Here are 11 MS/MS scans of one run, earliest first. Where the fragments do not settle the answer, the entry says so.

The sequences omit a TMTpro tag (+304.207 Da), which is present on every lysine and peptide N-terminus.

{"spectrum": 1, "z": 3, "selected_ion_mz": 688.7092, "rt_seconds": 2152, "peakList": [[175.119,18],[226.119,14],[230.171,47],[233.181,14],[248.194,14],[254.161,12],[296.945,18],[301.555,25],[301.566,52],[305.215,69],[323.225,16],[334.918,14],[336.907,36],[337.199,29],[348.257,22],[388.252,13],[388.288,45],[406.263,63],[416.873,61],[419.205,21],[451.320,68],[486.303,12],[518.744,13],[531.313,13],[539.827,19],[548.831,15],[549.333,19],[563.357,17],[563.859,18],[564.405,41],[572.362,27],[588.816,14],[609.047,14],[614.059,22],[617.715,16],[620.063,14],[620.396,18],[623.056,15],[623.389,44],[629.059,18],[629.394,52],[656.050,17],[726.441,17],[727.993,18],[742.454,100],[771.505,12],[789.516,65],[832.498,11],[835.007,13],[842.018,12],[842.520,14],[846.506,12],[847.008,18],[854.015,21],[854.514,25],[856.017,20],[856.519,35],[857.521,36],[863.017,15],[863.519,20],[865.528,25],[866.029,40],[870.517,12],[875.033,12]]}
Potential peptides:
  TPRT[+79.9663]PRT[+79.9663]PQLK selected as M+1 (0.75)
  T[+79.9663]PRTPRT[+79.9663]PQLK selected as M+1 (0.05)
  none of these (0.20)
Fragment assignments under the best match:
b4-H3PO4+: 742.454
intact tag: 305.215
y1+: 451.320
y4+: 789.516
b1+: 406.263
y2+: 564.405
y7-H3PO4++ isotope: 563.859
y7-H3PO4++: 563.357
b7-H3PO4++: 588.816
y4-H2O+: 771.505

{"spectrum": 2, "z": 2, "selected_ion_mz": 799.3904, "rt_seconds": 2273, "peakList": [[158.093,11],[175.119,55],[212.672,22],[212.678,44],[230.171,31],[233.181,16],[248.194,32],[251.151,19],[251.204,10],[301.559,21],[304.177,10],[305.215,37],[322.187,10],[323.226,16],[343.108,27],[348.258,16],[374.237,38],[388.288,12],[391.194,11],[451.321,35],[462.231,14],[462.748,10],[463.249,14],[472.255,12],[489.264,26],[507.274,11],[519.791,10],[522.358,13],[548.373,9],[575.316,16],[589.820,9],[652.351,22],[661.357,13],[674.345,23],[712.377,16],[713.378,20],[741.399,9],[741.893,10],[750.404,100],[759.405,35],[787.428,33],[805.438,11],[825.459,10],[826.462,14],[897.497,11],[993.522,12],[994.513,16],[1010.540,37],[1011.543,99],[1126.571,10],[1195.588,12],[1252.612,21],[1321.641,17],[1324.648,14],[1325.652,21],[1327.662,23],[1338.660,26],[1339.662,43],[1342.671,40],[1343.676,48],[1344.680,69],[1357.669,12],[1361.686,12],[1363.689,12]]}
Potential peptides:
  S[+79.9663]DNALHLASER selected as M+1 (0.99)
Molecular formula: C57[13C]7H107N18[15N]2O25P
Organism: Mus musculus
Fragment assignments:
y9+ isotope: 1011.543
y1+: 175.119
intact tag: 305.215
y9+: 1010.540
b5-H3PO4+: 787.428
b2-H3PO4+: 489.264
b4-H3PO4+: 674.345
y6+ isotope: 713.378
y6+: 712.377
y5+: 575.316
b6-H3PO4++ isotope: 463.249
y4+: 462.231
y7+ isotope: 826.462
y3+: 391.194
y1-NH3+: 158.093
y7+: 825.459
b6-H3PO4++: 462.748

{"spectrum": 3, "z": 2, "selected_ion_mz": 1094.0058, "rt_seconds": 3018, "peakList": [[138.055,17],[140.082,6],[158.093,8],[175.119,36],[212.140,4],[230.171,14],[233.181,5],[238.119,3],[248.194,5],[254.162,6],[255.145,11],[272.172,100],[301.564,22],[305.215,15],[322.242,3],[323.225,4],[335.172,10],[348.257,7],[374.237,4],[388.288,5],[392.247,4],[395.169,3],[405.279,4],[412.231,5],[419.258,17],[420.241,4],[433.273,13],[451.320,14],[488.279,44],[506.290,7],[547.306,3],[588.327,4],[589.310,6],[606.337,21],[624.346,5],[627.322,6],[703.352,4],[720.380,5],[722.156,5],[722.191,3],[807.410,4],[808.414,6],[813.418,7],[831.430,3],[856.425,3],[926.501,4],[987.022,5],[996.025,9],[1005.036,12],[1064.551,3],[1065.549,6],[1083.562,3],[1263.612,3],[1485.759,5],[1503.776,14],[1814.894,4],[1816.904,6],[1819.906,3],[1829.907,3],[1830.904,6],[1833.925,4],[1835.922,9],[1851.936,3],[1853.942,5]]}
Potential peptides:
  NS[+79.9663]PNNISGISNPPGT[+79.9663]PR selected as M+1 (0.75)
  NS[+79.9663]PNNISGIS[+79.9663]NPPGTPR selected as M+1 (0.10)
Organism: Mus musculus
Fragment assignments under the best match:
y2+: 272.172
b2-H3PO4+: 488.279
y1+: 175.119
y6-H3PO4+: 606.337
b1+: 419.258
intact tag: 305.215
y2-NH3+: 255.145
y1-NH3+: 158.093
b5-H3PO4+: 813.418
y8-H3PO4+ isotope: 808.414
y2-H2O+: 254.162
y11-H3PO4+ isotope: 1065.549
y12-H3PO4++: 589.310
y7-H3PO4+: 720.380
y4-H3PO4+: 412.231
y14-H3PO4++: 703.352
y8-H3PO4+: 807.410
b6-H3PO4+: 926.501
y11-H3PO4+: 1064.551
b9-H2O+: 1263.612

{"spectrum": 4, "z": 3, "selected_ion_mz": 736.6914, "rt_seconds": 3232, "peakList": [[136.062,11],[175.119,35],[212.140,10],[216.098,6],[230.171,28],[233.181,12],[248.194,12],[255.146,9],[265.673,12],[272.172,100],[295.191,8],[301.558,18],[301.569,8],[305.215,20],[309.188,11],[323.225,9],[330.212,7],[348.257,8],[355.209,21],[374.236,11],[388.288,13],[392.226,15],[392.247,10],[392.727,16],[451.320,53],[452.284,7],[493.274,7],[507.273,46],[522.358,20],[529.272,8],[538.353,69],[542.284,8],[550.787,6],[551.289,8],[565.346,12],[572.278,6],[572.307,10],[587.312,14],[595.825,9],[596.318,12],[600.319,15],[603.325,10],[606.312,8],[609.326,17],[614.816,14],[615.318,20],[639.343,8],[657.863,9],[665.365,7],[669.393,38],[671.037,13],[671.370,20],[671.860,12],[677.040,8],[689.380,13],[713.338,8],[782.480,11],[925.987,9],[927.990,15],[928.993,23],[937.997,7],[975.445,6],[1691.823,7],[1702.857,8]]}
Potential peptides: no reliable match

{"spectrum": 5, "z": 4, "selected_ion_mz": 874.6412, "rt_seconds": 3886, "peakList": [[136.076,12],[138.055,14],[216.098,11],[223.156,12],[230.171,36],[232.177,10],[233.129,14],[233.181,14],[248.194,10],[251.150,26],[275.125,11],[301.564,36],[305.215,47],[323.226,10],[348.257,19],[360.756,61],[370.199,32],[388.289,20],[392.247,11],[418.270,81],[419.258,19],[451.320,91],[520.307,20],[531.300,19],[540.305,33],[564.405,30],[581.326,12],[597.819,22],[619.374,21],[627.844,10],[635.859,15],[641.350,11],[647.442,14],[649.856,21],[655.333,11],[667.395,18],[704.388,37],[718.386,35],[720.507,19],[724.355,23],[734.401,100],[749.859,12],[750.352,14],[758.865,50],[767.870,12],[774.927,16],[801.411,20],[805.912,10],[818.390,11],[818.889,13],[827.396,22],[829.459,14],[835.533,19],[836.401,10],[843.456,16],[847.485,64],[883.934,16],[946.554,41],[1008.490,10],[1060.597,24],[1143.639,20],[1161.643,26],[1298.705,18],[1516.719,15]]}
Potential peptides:
  NTVDLVNTHHLHS[+79.9663]S[+79.9663]S[+79.9663]DDEDDRLK (0.98)
Molecular formula: C124[13C]14H224N37[15N]4O58P3
Organism: Mus musculus
Fragment assignments:
b4+: 734.401
y1+: 451.320
y4++: 418.270
b5+: 847.485
y3++: 360.756
intact tag: 305.215
b6+: 946.554
b10++: 718.386
y6++: 540.305
y2+: 564.405
b8+: 1161.643
int. HL: 251.150
b7+: 1060.597
y7++: 597.819
b9++: 649.856
b3+: 619.374
b8-H2O+: 1143.639
b2+: 520.307
y6-H2O++: 531.300
y4+: 835.533
b1+: 419.258
y3+: 720.507
b9+: 1298.705
b11++: 774.927
b12++: 843.456
int. HL-CO: 223.156
int. NT: 216.098
y8++: 655.333
int. HH: 275.125

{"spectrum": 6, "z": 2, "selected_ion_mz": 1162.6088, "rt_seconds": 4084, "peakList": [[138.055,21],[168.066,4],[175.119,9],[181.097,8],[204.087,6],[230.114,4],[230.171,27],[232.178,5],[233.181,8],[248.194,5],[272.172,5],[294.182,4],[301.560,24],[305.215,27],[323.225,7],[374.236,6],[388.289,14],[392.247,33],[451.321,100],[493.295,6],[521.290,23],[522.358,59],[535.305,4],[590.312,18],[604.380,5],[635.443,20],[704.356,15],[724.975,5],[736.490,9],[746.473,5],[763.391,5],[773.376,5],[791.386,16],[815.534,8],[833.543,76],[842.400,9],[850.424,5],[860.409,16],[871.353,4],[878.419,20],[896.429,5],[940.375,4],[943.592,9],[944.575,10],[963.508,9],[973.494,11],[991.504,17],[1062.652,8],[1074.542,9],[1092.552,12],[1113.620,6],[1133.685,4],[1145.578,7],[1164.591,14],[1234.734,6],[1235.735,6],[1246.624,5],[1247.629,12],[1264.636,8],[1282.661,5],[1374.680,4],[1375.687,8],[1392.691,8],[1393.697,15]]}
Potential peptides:
  SES[+79.9663]NSSITATQPTLAK selected as M+1 (0.90)
  SESNS[+79.9663]SITATQPTLAK selected as M+1 (0.05)
Molecular formula: C83[13C]14H166N21[15N]4O37P
Organism: Mus musculus
Fragment assignments under the best match:
y1+: 451.321
y5+: 833.543
y2+: 522.358
b1+: 392.247
intact tag: 305.215
b2+: 521.290
y3+: 635.443
b6-H3PO4+: 878.419
b3-H3PO4+: 590.312
b7-H3PO4+: 991.504
b5-H3PO4+: 791.386
b4-H3PO4+: 704.356
b11-H3PO4+ isotope: 1393.697
b8-H3PO4+: 1092.552
y6-NH3+: 944.575
y6-H2O+: 943.592
y4+: 736.490
y7+: 1062.652
b11-H3PO4+: 1392.691
b10-H3PO4+: 1264.636
y5-H2O+: 815.534
y9+ isotope: 1235.735
y9+: 1234.734
a2+: 493.295
b5-H2O+: 871.353
y8+: 1133.685
int. TQ: 230.114

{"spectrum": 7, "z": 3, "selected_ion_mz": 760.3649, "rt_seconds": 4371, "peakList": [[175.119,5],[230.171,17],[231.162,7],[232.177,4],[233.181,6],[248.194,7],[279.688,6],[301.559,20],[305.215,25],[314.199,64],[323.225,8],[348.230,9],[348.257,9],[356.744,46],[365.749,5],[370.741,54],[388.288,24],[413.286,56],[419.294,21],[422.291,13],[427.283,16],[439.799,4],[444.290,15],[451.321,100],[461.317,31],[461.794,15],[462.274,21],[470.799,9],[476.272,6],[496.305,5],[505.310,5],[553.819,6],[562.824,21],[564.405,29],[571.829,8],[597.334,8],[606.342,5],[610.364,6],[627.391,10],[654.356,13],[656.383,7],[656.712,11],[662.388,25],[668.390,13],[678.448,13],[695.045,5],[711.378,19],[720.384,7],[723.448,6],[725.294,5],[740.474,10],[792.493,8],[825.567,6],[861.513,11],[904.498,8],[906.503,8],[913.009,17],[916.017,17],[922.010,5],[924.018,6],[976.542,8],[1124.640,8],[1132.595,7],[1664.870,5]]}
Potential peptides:
  RPS[+79.9663]LISS[+79.9663]DS[+79.9663]NNLK (0.90)
  RPS[+79.9663]LIS[+79.9663]SDS[+79.9663]NNLK (0.05)
Molecular formula: C75[13C]14H156N21[15N]4O37P3
Organism: Mus musculus
Fragment assignments under the best match:
y1+: 451.321
b3-H3PO4++: 314.199
b4-H3PO4++: 370.741
b1+: 461.317
y2+: 564.405
intact tag: 305.215
b5-H3PO4++: 427.283
y3+: 678.448
y5-H3PO4+: 861.513
b3-H3PO4+: 627.391
b4-H3PO4+: 740.474
b6-H3PO4++: 470.799
y6-H3PO4+: 976.542
y4+: 792.493
b1++: 231.162
b2++: 279.688
b5++: 476.272

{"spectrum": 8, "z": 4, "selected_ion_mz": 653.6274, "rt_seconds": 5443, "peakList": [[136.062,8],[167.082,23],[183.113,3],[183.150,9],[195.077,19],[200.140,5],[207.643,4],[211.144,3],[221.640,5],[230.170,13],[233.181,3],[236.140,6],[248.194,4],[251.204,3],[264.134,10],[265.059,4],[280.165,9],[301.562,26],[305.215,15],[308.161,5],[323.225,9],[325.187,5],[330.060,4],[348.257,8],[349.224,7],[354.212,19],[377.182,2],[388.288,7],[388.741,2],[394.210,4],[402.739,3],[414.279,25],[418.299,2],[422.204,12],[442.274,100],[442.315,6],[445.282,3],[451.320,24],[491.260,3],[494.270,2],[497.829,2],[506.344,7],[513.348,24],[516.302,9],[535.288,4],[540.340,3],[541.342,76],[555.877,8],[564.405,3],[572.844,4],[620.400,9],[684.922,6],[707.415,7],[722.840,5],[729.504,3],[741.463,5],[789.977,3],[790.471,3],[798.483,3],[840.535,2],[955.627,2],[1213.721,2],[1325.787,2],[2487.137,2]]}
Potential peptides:
  HVPS[+79.9663]PLNLEEVQKK selected as M+1 (0.99)
Molecular formula: C96[13C]21H196N23[15N]6O34P
Organism: Mus musculus
Fragment assignments:
b1+: 442.274
b2+: 541.342
a1+: 414.279
a2+: 513.348
y1+: 451.320
b4-H3PO4++: 354.212
intact tag: 305.215
b7-H3PO4++: 516.302
int. PL-CO: 183.150
y5++: 620.400
y4++: 555.877
b4-H3PO4+: 707.415
y3++: 506.344
y2++: 442.315
y6++: 684.922
int. PLN: 325.187
b1++: 221.640
y7++: 741.463
int. PS[+79.9663]: 265.059
b8-H3PO4++: 572.844
y8++: 798.483
int. PL: 211.144
b5-H3PO4++: 402.739
y8-NH3++: 789.977
y3-NH3++: 497.829

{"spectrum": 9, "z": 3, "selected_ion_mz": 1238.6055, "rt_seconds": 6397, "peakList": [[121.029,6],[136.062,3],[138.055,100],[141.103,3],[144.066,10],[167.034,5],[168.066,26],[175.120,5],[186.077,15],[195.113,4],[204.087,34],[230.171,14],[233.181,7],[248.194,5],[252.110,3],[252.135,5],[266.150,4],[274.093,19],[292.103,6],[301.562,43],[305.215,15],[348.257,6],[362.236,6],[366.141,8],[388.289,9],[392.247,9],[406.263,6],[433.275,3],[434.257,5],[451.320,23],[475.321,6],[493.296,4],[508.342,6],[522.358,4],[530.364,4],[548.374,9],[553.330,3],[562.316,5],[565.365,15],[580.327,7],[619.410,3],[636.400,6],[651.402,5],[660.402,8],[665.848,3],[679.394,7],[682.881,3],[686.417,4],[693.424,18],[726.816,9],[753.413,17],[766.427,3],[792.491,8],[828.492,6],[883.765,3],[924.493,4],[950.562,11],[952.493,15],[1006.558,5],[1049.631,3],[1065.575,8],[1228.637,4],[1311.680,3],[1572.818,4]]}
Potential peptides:
  STSVSGEIYTLEHNDGSQS[+79.9663]DTAVGTVGAGGK selected as M+1 (0.30)
  STSVSGEIYTLEHNDGS[+79.9663]QSDTAVGTVGAGGK selected as M+1 (0.30)
  STSVSGEIYTLEHNDGSQSDT[+79.9663]AVGTVGAGGK selected as M+1 (0.25)
  STSVSGEIYT[+79.9663]LEHNDGSQSDTAVGTVGAGGK selected as M+1 (0.10)
Organism: Mus musculus
Fragment assignments under the best match:
y1+: 451.320
y5+: 693.424
b7+: 952.493
intact tag: 305.215
y3+: 565.365
y8+: 950.562
b1+: 392.247
y6+: 792.491
b8+: 1065.575
b3+: 580.327
b4+: 679.394
y4+: 636.400
y2+: 508.342
b3-H2O+: 562.316
a4+: 651.402
a7+: 924.493
b9+: 1228.637
b2+: 493.296
y9+: 1049.631
b10-H2O+: 1311.680
b5+: 766.427

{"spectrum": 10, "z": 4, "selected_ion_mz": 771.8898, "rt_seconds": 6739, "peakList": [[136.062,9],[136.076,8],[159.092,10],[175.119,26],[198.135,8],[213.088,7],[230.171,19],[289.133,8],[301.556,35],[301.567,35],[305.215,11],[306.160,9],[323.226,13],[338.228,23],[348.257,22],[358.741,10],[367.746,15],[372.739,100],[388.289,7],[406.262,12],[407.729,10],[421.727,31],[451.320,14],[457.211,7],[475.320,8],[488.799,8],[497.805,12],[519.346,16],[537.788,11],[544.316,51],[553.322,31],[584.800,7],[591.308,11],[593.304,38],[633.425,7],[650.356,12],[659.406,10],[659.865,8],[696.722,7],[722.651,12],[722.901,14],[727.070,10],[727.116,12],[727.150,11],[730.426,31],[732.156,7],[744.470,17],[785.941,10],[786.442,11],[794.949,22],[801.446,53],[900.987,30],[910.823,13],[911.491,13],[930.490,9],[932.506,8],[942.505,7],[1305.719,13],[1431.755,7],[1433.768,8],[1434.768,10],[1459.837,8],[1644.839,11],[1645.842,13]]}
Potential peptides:
  TIRS[+79.9663]PYT[+79.9663]PDEPKEPIWVMR selected as M+1 (0.98)
Molecular formula: C121[13C]14H215N29[15N]4O42P2S
Organism: Mus musculus
Fragment assignments:
b4-H3PO4++: 372.739
y6+: 801.446
b7-H3PO4++: 593.304
b4++: 421.727
y9++: 730.426
y12++: 900.987
y1+: 175.119
b3++: 338.228
y10++: 794.949
b4-H3PO4+: 744.470
b2+: 519.346
b1+: 406.262
y10-H2O++ isotope: 786.442
y4+: 591.308
intact tag: 305.215
y10-H2O++: 785.941
int. EPK: 659.406
W immonium: 159.092
y7+: 930.490
y2+: 306.160
Y immonium: 136.076
y2-NH3+: 289.133
y9+: 1459.837
y13-H3PO4++: 942.505
int. PD: 213.088

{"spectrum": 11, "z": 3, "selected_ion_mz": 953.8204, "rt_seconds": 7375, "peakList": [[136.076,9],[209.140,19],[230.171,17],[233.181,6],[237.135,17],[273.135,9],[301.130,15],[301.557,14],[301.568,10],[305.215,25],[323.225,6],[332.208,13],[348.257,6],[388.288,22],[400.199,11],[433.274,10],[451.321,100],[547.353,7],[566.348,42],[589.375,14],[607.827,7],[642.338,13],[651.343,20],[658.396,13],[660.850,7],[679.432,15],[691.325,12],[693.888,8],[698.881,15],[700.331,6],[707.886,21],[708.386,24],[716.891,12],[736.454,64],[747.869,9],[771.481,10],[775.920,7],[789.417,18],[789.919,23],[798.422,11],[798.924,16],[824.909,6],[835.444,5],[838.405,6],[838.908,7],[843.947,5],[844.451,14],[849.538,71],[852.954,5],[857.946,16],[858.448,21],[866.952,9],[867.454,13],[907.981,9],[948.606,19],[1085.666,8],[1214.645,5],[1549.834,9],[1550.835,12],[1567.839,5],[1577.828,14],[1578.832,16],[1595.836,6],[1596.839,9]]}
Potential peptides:
  QRS[+79.9663]LSTSGES[+79.9663]LYHVLGLDK selected as M+1 (0.20)
  QRS[+79.9663]LS[+79.9663]TSGESLYHVLGLDK selected as M+1 (0.15)
  QRS[+79.9663]LSTSGESLY[+79.9663]HVLGLDK selected as M+1 (0.15)
  QRS[+79.9663]LSTS[+79.9663]GESLYHVLGLDK selected as M+1 (0.15)
  none of these (0.35)
Fragment assignments under the best match:
y1+: 451.321
y5+: 849.538
y4+: 736.454
y2+: 566.348
intact tag: 305.215
y12++ isotope: 858.448
int. HV-CO: 209.140
y6+: 948.606
int. HV: 237.135
y12++: 857.946
y3+: 679.432
int. YH: 301.130
b2+: 589.375
b3-H3PO4+: 658.396
int. YHV: 400.199
b4-H3PO4+: 771.481
b1+: 433.274
Y immonium: 136.076
int. YH-CO: 273.135
y7+: 1085.666
b12-H3PO4++ isotope: 838.908
b12-H3PO4++: 838.405
b10-H3PO4++: 700.331

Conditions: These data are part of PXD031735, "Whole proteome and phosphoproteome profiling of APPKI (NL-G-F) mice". The sample was sourced from Mus musculus. The sample: material: brain. The protease here was trypsin. For these measurements the instrument was Q Exactive HF and fragmentation was done by HCD.